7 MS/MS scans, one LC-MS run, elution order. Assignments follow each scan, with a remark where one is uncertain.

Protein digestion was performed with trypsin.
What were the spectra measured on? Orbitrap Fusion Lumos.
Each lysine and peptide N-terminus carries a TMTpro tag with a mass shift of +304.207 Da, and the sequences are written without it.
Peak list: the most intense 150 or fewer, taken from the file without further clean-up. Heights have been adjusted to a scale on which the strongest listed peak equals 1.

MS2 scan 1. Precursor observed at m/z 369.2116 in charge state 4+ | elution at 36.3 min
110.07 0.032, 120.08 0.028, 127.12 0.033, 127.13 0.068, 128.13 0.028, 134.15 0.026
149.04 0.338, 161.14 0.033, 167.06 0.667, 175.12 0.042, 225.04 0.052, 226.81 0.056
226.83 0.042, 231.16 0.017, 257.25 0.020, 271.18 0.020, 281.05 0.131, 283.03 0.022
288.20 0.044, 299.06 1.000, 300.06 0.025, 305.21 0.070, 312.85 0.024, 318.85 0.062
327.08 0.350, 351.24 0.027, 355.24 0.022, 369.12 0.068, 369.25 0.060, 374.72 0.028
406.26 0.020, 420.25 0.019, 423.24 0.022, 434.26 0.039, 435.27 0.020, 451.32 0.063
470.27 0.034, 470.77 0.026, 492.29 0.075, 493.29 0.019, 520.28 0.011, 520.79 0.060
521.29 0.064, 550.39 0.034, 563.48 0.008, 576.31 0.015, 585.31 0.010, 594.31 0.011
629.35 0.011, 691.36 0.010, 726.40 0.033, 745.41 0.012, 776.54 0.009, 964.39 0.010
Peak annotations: imm. H 110.07 | imm. F 120.08 | reporter ion 127.12 | reporter ion 127.13 | reporter ion 128.13 | reporter ion 134.15 | y1 175.12 | y2-NH3 271.18 | y2 288.20 | tag ion 305.21 | b4++ 374.72 | a1 406.26 | b5++ 423.24 | b1 434.26 | y3 435.27 | y8++ 470.27 | y8++ iso1 470.77 | y4 492.29 | y4 iso1 493.29 | b7++ 520.28 | y9++ 520.79 | y9++ iso1 521.29 | y5 629.35 | y6 726.40
Hits:
#1 Q(deam)TGRPHGFLR | 0.90
Intensity explained: 21%
Backbone bonds with an ion: 8 of 9

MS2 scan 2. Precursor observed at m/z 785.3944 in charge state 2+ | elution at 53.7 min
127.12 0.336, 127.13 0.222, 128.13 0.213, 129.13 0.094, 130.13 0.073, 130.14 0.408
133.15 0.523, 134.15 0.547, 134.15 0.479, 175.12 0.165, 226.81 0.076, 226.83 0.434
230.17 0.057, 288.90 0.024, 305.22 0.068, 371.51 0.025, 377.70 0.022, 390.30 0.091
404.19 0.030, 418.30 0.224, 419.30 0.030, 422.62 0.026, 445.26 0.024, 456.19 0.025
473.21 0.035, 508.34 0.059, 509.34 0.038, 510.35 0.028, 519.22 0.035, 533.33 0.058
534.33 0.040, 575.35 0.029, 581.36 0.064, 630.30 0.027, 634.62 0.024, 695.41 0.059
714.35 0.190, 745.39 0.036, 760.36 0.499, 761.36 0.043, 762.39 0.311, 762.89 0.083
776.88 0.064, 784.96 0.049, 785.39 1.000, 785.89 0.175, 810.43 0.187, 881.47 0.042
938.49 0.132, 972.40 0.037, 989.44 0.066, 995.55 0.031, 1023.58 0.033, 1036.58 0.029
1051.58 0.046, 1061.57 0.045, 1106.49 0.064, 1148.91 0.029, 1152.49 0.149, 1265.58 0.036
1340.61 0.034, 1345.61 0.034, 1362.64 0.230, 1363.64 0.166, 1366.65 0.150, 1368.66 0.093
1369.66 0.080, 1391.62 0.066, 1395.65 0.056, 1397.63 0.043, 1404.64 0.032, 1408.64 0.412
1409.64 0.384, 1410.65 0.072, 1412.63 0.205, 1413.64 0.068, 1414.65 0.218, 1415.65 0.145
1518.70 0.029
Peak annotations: reporter ion 127.12 | reporter ion 127.13 | reporter ion 128.13 | reporter ion 129.13 | reporter ion 130.13 | reporter ion 130.14 | reporter ion 133.15 | reporter ion 134.15 | reporter ion 134.15 | y1 175.12 | tag ion 305.22 | a1 390.30 | y3 404.19 | b1 418.30 | b1 iso1 419.30 | y4 519.22 | b2 581.36 | b3 695.41 | y7 760.36 | y7 iso1 761.36 | parent-NH3++ 776.88 | b4 810.43 | b5 881.47 | b6 938.49 | y9-NH3 972.40 | y9 989.44 | a7 1023.58 | b7 1051.58 | y10 1152.49 | b10 1395.65
Hits:
#1 LYNDAGIS(fo)NDR | 0.90
Intensity explained: 47%
Backbone bonds with an ion: 9 of 10

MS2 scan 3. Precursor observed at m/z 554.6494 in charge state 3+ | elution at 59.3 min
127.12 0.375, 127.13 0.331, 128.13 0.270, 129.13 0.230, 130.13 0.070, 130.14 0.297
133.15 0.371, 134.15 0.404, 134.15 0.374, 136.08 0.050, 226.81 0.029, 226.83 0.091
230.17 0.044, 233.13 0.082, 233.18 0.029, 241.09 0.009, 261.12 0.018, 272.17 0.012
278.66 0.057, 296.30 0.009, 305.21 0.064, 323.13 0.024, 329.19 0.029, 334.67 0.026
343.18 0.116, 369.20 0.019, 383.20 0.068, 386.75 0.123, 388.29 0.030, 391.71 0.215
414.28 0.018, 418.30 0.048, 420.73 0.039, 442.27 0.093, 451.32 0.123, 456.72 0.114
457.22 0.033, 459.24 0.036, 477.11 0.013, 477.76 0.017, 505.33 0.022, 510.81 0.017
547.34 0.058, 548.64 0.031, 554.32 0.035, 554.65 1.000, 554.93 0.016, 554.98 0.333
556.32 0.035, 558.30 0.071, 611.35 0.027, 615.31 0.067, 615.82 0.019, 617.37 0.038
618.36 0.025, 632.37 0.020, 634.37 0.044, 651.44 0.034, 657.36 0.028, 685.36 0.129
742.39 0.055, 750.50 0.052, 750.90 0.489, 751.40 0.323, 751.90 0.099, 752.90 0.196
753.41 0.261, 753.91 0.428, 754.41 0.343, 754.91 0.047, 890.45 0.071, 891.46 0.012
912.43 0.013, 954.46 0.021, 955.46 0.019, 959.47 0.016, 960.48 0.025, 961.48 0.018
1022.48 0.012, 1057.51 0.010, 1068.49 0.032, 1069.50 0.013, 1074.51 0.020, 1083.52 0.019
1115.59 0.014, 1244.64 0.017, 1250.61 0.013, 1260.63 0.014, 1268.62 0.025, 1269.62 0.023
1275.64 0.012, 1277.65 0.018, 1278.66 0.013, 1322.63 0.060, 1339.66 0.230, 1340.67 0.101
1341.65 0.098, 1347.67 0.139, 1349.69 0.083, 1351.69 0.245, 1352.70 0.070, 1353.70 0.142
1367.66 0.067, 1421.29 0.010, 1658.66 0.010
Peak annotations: reporter ion 127.12 | reporter ion 127.13 | reporter ion 128.13 | reporter ion 129.13 | reporter ion 130.13 | reporter ion 130.14 | reporter ion 133.15 | reporter ion 134.15 | reporter ion 134.15 | tag ion 305.21 | b1 418.30 | y1 451.32 | b2 547.34 | parent-H2O+++ 548.64 | parent+++ 554.65 | parent+++ iso1 554.98 | y8++ 558.30 | y3 651.44 | y4 750.50 | b6 912.43 | y8 1115.59 | y9 1244.64
Hits:
#1 LEGGNDVSLK with a sodium ion in place of a proton (+21.982 Da); the site is not settled | 0.40
#2 none of these | 0.60

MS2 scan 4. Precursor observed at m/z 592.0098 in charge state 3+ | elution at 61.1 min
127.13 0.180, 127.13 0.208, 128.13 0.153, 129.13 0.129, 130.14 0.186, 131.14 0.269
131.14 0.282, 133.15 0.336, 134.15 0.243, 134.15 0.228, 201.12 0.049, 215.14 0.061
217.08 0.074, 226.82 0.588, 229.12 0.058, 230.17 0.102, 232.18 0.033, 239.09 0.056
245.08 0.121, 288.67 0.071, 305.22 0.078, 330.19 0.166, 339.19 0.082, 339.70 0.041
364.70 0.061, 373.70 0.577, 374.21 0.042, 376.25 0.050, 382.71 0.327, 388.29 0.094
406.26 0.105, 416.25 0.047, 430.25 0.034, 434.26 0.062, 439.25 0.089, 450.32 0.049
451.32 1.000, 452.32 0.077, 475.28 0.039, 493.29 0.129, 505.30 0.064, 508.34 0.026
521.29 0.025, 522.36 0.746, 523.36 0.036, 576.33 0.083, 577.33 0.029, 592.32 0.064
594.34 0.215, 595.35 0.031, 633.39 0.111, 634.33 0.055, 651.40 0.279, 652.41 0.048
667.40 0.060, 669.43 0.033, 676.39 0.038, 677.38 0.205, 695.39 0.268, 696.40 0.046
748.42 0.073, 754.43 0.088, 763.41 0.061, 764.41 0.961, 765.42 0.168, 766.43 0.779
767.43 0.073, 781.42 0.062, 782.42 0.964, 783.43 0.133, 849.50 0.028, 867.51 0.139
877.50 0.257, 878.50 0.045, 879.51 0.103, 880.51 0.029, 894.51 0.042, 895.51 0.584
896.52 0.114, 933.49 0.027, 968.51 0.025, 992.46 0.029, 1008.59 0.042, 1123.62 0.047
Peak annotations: reporter ion 127.13 | reporter ion 127.13 | reporter ion 128.13 | reporter ion 129.13 | reporter ion 130.14 | reporter ion 131.14 | reporter ion 131.14 | reporter ion 133.15 | reporter ion 134.15 | reporter ion 134.15 | int(SL) 201.12 | int(DE-CO) 217.08 | int(ID) 229.12 | int(DE) 245.08 | tag ion 305.22 | b1 406.26 | y1 451.32 | y1 iso1 452.32 | b2-H2O 475.28 | b2 493.29 | y2 522.36 | y2 iso1 523.36 | b3-H2O 576.33 | b3 594.34 | b3 iso1 595.35 | y3-H2O 633.39 | y3 651.40 | y3 iso1 652.41 | a4 667.40 | b4-H2O 677.38 | b4 695.39 | b4 iso1 696.40 | y4-H2O 748.42 | a5 754.43 | b5-H2O 764.41 | b5-H2O iso1 765.42 | y4 766.43 | y4 iso1 767.43 | b5 782.42 | b5 iso1 783.43 | a6 867.51 | b6-H2O 877.50 | b6-H2O iso1 878.50 | y5 879.51 | y5 iso1 880.51 | b6 895.51 | b6 iso1 896.52 | b7 1008.59 | b8 1123.62
Hits:
#1 TSTTSLIDEAK | 0.99
Intensity explained: 77%
Backbone bonds with an ion: 10 of 10

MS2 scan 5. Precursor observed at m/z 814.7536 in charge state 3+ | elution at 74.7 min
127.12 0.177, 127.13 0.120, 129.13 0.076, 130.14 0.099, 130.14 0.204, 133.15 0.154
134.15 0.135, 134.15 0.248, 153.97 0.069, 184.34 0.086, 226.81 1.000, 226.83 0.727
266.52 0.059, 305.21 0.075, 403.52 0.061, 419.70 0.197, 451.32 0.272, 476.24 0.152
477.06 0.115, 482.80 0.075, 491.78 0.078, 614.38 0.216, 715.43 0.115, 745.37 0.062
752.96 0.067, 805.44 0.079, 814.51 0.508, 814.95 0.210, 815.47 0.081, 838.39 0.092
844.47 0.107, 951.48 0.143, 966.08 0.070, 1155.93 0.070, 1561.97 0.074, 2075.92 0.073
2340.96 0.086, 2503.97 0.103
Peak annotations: reporter ion 127.12 | reporter ion 127.13 | reporter ion 129.13 | reporter ion 130.14 | reporter ion 130.14 | reporter ion 133.15 | reporter ion 134.15 | reporter ion 134.15 | tag ion 305.21 | y1 451.32 | y2 614.38 | y3 715.43 | b4 838.39 | y4 844.47 | b5 951.48
Hits:
#1 EM(ox)QEIVDSMTIETYK isolated at M+1 | 0.90
Intensity explained: 35%
Backbone bonds with an ion: 6 of 14

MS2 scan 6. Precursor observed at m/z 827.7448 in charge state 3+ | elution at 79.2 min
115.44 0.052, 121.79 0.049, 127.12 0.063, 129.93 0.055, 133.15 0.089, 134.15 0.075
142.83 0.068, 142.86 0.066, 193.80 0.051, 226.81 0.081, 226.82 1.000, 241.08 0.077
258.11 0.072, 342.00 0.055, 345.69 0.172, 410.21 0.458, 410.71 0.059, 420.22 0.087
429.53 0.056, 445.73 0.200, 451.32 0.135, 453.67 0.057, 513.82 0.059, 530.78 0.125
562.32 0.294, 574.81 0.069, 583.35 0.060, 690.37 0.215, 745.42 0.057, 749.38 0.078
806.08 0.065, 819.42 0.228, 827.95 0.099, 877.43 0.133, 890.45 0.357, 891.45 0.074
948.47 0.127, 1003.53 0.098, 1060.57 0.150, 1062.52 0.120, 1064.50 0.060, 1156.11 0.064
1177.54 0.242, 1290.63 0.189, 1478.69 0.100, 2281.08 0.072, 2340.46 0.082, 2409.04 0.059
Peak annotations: reporter ion 127.12 | reporter ion 133.15 | reporter ion 134.15 | int(QE) 258.11 | y4 420.22 | b3 562.32 | b4 690.37 | y7 749.38 | b5 819.42 | y8 877.43 | b6 890.45 | b6 iso1 891.45 | y9 948.47 | b7 1003.53 | b8 1060.57 | y10 1062.52 | y11 1177.54 | y12 1290.63 | y14 1478.69
Hits:
#1 EGAQEALGMLDNAQTS(fo)ISGTR | 0.50
#2 EGAQEALGMLDNAQT(fo)SISGTR | 0.35
#3 none of these | 0.15
These differ only in where the modification sits.

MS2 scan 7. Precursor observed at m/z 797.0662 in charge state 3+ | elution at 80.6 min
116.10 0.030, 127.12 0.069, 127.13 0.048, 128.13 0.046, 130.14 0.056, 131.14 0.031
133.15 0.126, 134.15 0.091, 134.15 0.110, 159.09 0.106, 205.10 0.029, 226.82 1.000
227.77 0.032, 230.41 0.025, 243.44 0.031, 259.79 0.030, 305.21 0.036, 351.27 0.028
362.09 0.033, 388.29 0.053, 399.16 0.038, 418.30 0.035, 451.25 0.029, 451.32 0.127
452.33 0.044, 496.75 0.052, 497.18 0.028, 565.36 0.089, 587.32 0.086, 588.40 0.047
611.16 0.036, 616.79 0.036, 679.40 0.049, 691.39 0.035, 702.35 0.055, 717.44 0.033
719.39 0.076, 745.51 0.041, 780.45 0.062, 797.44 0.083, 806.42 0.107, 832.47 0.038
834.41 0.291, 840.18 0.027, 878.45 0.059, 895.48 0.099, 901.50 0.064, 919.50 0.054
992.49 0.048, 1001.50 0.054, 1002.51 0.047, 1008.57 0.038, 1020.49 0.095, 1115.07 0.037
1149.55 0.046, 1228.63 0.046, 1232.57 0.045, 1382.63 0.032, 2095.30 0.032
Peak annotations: reporter ion 127.12 | reporter ion 127.13 | reporter ion 128.13 | reporter ion 130.14 | reporter ion 131.14 | reporter ion 133.15 | reporter ion 134.15 | reporter ion 134.15 | imm. W 159.09 | tag ion 305.21 | y1 451.32 | y1 iso1 452.33 | y2 565.36 | y3 679.40 | a4 691.39 | b4 719.39 | y4 780.45 | a5 806.42 | b5 834.41 | y5-NH3 878.45 | y5 895.48 | y6 1008.57 | b6 1020.49 | b7 1149.55 | b8-H2O 1232.57
Hits:
#1 AS(fo)VEDWETMIDTNNK | 0.80
#2 none of these | 0.20